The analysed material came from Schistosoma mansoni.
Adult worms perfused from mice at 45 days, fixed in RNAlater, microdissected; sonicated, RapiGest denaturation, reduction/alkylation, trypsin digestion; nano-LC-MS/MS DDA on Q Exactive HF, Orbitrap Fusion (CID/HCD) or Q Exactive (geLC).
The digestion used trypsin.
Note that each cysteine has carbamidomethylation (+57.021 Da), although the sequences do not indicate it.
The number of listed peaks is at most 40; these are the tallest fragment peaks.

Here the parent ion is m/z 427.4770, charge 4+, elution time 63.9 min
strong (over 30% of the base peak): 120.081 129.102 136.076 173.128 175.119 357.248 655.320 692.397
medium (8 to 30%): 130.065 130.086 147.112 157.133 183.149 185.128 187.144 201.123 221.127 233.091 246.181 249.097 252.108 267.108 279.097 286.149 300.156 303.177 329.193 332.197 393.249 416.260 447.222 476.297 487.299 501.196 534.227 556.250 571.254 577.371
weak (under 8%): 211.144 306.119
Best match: LTFNHAEATDLHPIK
Confidence: low
Runners-up: none found
Observed mass: 1705.879 Da
Identified fragments: [(120.08, "imm(F)"), (129.10, "y(1)-H2O"), (357.25, "y(3)"), (147.11, "y(1)"), (130.09, "y(1)-NH3"), (187.14, "a(2)"), (476.30, "y(4)-H2O")]